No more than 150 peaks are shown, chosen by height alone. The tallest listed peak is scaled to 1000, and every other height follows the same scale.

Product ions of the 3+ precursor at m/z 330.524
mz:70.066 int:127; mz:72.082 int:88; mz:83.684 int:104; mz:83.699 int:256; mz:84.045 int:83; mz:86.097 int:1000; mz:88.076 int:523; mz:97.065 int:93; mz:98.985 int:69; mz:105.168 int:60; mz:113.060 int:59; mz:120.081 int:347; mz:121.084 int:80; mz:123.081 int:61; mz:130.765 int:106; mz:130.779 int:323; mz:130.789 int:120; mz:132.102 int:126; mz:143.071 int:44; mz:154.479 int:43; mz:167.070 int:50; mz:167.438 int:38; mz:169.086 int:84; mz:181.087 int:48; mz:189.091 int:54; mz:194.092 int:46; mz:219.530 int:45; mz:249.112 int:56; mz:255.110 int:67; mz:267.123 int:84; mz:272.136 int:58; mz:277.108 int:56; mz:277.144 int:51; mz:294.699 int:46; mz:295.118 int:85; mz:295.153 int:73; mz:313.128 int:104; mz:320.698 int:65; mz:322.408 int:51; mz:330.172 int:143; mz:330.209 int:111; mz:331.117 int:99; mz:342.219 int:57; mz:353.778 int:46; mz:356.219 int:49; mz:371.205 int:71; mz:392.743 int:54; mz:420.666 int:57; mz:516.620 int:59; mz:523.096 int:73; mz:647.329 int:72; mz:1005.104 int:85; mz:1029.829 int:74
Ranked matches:
- DRVLRAM(ox)L: firm, 99%
Chemical formula: C41H76N14O12S; Calculated monoisotopic mass: 988.5488 Da; Explained intensity: 26%; Backbone bonds with an ion: 5 of 7; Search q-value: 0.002; Source protein: G1/S-specific cyclin-D1 (CCND1, P24385); Taxon: Homo sapiens; Precursor neutral mass: 988.550 Da; Order taken from the database: D1-R2, L4-R5
Identified fragments:
imm V 72.082
imm L/I 86.097
y1 132.102
b2-NH3 255.110
b2 272.136
b5 2+ 320.698
b6 2+ 356.219
b3 371.205

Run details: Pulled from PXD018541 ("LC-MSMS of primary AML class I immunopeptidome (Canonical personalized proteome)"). Organism of origin: Homo sapiens. Sample details: material: leukemic blasts; clinical group: acute myeloid leukemia; extract: MHC class I peptides. Take into account that no protease digestion was applied to these peptides. MS/MS acquired on Q Exactive HF.